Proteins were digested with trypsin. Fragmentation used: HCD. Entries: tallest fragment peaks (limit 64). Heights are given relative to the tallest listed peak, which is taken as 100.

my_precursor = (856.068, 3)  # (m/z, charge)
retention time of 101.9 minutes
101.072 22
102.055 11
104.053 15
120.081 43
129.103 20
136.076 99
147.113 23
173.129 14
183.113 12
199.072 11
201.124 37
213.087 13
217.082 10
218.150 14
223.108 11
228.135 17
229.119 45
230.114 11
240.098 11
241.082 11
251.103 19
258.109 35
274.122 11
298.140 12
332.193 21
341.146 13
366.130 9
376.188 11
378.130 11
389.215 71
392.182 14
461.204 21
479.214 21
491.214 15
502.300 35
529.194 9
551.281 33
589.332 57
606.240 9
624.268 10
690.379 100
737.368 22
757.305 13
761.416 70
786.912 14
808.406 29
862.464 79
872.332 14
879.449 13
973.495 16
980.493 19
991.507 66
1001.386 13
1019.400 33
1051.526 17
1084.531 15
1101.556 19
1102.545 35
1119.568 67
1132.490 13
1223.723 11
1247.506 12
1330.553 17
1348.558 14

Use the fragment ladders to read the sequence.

The precursor ion (m/z 856.068, charge 3+) has a neutral mass of 2565.182 Da.

Starting from water plus a proton (19.018), the y series reads from the C-terminus:
y1 147.113: +128.095 = K
y2 218.150: +71.037 = A
y3 332.193: +114.043 = N
y4 389.215: +57.022 = G
y5 502.300: +113.085 = L/I
y6 589.332: +87.032 = S
y7 690.379: +101.047 = T
y8 761.416: +71.037 = A
y9 862.464: +101.048 = T
y10 991.507: +129.043 = E
y11 1119.568: +128.061 = Q
Gap between the last y ion and the whole peptide (MH+): 1446.62 = an unassigned stretch

b-ion series, N-terminus onward, starting at 1.007 (a proton):
b2 229.119: +228.112 = possibly D + L/I, or E + V, or M + P
b3 392.182: +163.063 = Y
b4 479.214: +87.032 = S
b6 757.305: +278.091 = possibly D + Y, or F + M, or M + M(+15.99)
b7 872.332: +115.027 = D
b8 1019.400: +147.068 = F
b9 1132.490: +113.090 = L/I
b10 1247.506: +115.016 = D
b11 1348.558: +101.052 = T

Between the cleavages of b 1348.558 and y 1119.568, by the precursor mass: 99.07 = V

Sequence with mass gaps: <228.112>YS<278.091>DFLDTVQETATSLGNAK. Any L could be I.

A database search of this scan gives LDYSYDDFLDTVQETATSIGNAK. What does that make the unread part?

228.112 = LD (calculated 228.111)
278.091 = YD (calculated 278.090)
Calculated mass 2565.176 Da; observed 2565.182 Da.

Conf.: very high
Assignments: 147.113 = y1; 218.150 = y2; 332.193 = y3; 389.215 = y4; 502.300 = y5; 589.332 = y6; 690.379 = y7; 761.416 = y8; 862.464 = y9; 991.507 = y10; 1119.568 = y11; 229.119 = b2; 392.182 = b3; 479.214 = b4; 757.305 = b6; 872.332 = b7; 1019.400 = b8; 1132.490 = b9; 1247.506 = b10; 1348.558 = b11; 129.103 = y1-H2O; 973.495 = y10-H2O; 1101.556 = y11-H2O; 1102.545 = y11-NH3; 551.281 = y11-H2O(2+); 461.204 = b4-H2O; 624.268 = b5-H2O; 1001.386 = b8-H2O; 1330.553 = b11-H2O; 201.124 = a2; 199.072 = int DT-H2O; 217.082 = int DT; 223.108 = int YS-CO; 228.135 = int VQ; 230.114 = int QE-CO; 240.098 = int QE-H2O; 251.103 = int YS; 258.109 = int QE; 366.130 = int DYS; 376.188 = int DFL; 378.130 = int DDF; 491.214 = int DDFL; 529.194 = int DYSY; 101.072 = immonium Q; 102.055 = immonium E; 120.081 = immonium F; 136.076 = immonium Y